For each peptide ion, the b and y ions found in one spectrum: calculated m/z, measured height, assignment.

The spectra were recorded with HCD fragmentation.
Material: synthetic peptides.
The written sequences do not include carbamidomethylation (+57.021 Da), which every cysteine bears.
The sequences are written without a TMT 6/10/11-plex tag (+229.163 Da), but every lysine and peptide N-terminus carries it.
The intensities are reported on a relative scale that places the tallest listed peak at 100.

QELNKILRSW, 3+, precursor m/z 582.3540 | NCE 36
205.10 15 y1
292.13 19 y2
358.23 25 b1
448.23 10 y3
487.27 43 b2
516.33 4 y6^2+
536.33 100 b5^2+
561.31 11 y4
573.35 12 y7^2+
592.87 84 b6^2+
600.36 16 b3
629.90 34 y8^2+
649.42 49 b7^2+
674.40 12 y5
694.42 30 y9^2+
714.40 10 b4
1145.70 4 y7
1258.78 2 y8
1387.83 4 y9

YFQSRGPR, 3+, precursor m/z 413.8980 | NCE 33
165.10 5 y3^2+
175.12 48 y1
243.15 3 y4^2+
272.17 35 y2
286.67 5 y5^2+
329.19 64 y3
393.23 100 b1
424.23 26 y7^2+
456.25 22 b5^2+
484.76 19 b6^2+
533.29 26 b7^2+
540.30 65 b2
668.36 23 b3
755.39 8 b4
847.45 5 y7

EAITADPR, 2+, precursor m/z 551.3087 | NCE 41
175.12 27 y1
272.17 100 y2
359.21 14 b1
430.25 20 b2
543.33 11 b3
644.38 6 b4
715.42 4 b5
830.45 19 b6

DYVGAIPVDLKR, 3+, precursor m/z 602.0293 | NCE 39
175.12 35 y1
266.69 3 y2^2+
323.23 100 y3^2+
345.20 33 b1
380.75 5 y4^2+
478.81 42 y6^2+
508.26 24 b2
532.38 2 y2
535.35 5 y7^2+
570.87 2 y8^2+
599.38 14 y9^2+
607.33 15 b3
645.46 11 y3
648.91 9 y10^2+
664.35 37 b4
730.45 13 y11^2+
735.39 65 b5
760.49 4 y4
815.48 8 b11^2+
848.47 24 b6
859.56 3 y5
956.61 30 y6
1069.69 2 y7
1140.73 2 y8
1159.62 4 b9
1197.75 6 y9
1296.82 1 y10

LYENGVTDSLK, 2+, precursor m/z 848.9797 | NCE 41
343.25 100 b1
376.28 74 y1
489.36 19 y2
506.32 43 b2
576.39 64 y3
635.36 38 b3
749.40 26 b4
792.47 25 y5
806.42 38 b5
891.53 3 y6
905.49 13 b6
948.56 8 y7
1006.54 4 b7
1062.60 6 y8
1121.57 19 b8
1191.64 4 y9
1208.60 6 b9
1321.68 2 b10
1354.71 3 y10

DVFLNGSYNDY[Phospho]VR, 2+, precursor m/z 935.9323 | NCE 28
175.12 82 y1
274.19 11 y2
345.20 91 b1
444.27 90 b2
517.22 100 y3
591.33 67 b3
704.42 93 b4
746.29 24 y5
818.46 65 b5
875.48 28 b6
962.51 27 b7
996.38 26 y7
1053.40 60 y8
1125.58 16 b8
1167.45 58 y9
1280.53 33 y10
1354.65 47 b10
1427.60 51 y11
1526.67 36 y12
1696.75 12 b12

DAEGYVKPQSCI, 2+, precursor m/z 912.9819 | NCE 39
292.13 10 y2
345.20 100 b1
379.16 6 y3
416.23 36 b2
507.22 2 y4
545.28 51 b3
602.30 55 b4
604.28 29 y5
611.35 72 b7^2+
659.87 3 b8^2+
723.90 19 b9^2+
765.36 81 b5
767.42 8 b10^2+
847.43 6 b11^2+
864.43 47 b6
961.53 19 y6
1060.60 4 y7
1221.69 6 b7
1223.67 2 y8
1280.69 5 y9
1409.73 1 y10
1480.77 2 y11

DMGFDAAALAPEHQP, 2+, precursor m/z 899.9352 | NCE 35
116.07 74 y1
244.13 6 y2
345.20 23 b1
381.19 40 y3
533.26 10 b3
607.28 10 y5
778.37 9 b13^2+
795.35 55 b5
866.39 41 b6
937.43 55 b7
1008.47 100 b8
1121.55 70 b9
1192.59 77 b10
1418.68 17 b12

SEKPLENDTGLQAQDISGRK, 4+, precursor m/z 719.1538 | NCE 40
295.20 3 y3^2+
317.20 10 b1
338.72 7 y4^2+
376.28 26 y1
395.26 100 y5^2+
402.26 32 b3^2+
446.24 26 b2
450.78 7 b4^2+
452.77 5 y6^2+
507.32 21 b5^2+
516.80 5 y7^2+
552.32 10 y8^2+
571.84 28 b6^2+
589.40 4 y3
616.35 11 y9^2+
628.87 14 b7^2+
672.89 6 y10^2+
676.43 9 y4
686.38 61 b8^2+
701.40 16 y11^2+
736.90 14 b9^2+
751.93 40 y12^2+
765.41 59 b10^2+
789.51 16 y5
803.50 10 b3
809.44 7 y13^2+
810.12 5 y18^3+
821.96 22 b11^2+
833.45 2 b19^3+
853.14 2 y19^3+
866.46 11 y14^2+
885.99 15 b12^2+
904.54 11 y6
921.50 5 b13^2+
930.98 7 y15^2+
985.53 5 b14^2+
987.53 6 y16^2+
1013.64 2 b5
1032.60 8 y7
1036.05 16 y17^2+
1043.05 7 b15^2+
1099.59 2 b16^2+
1103.64 15 y8
1142.68 3 b6
1171.62 2 b18^2+
1231.70 7 y9
1256.73 2 b7
1344.78 3 y10
1371.75 3 b8
1401.80 4 y11
1502.85 4 y12
1529.82 1 b10
1731.92 1 y14

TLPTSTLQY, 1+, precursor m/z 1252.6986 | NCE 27
310.14 2 y2
331.22 15 b1
444.30 79 b2
524.27 1 y4
541.35 2 b3
611.30 1 y5
642.40 23 b4
729.43 26 b5
809.40 55 y7
830.48 50 b6
922.49 19 y8
943.57 76 b7
1071.62 100 b8